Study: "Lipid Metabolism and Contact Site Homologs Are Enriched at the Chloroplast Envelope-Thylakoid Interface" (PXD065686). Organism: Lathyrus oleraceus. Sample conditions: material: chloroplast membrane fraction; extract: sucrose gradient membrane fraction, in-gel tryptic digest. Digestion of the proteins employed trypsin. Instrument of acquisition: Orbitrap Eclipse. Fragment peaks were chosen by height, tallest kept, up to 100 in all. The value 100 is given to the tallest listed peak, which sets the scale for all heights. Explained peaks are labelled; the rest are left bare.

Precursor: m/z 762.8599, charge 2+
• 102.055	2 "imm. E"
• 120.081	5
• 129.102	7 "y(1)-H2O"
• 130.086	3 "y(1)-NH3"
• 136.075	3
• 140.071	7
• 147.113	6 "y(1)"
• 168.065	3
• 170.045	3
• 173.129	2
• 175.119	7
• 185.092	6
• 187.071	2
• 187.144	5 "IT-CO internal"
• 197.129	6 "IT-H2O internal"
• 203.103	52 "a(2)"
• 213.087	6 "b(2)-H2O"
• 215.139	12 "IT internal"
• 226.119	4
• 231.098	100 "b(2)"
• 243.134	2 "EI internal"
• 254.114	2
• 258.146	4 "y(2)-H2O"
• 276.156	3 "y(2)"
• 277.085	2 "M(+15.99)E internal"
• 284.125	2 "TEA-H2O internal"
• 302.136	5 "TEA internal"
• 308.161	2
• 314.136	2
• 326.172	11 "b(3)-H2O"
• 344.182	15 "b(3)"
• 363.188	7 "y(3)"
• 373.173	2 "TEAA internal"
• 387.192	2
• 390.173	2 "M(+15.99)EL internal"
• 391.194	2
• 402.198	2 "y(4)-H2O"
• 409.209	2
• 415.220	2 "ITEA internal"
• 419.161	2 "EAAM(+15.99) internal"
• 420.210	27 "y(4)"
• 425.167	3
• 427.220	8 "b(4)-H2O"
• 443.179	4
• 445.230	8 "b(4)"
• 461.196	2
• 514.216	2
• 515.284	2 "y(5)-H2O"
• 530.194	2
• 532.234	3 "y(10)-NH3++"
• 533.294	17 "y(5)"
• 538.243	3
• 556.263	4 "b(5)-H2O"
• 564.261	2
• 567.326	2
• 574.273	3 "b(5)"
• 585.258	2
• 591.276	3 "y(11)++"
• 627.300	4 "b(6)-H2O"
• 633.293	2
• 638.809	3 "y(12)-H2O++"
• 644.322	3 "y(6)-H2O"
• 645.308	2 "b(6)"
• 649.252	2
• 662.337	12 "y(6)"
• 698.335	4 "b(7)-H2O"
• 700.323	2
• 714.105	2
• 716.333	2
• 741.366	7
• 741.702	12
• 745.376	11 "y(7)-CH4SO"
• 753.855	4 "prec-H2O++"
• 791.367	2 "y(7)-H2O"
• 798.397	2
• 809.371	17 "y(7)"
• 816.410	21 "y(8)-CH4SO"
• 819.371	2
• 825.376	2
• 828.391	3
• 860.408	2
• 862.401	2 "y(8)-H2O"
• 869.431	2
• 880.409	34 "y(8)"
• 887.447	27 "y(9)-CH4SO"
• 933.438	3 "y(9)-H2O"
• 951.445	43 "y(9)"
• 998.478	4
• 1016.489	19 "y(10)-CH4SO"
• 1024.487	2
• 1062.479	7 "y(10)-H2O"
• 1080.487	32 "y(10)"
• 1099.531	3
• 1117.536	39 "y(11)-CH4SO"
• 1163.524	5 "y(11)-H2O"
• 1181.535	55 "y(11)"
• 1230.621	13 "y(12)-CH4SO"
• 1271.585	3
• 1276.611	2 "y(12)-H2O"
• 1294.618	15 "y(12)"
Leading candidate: TEITEAAM(+15.99)ELGSEK
Chance of being right: 0.99
Mods: oxidation on M8 | Monoisotopic mass: 1523.7025 Da | Error: +1.8 ppm | Explained intensity: 85% | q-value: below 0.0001 | Source protein: Nucleoid-associated protein (KIW84_010588, A0A9D4YK97) | Location: 133-146 | Protein's organism: Pisum sativum | Neutral mass: 1523.705 Da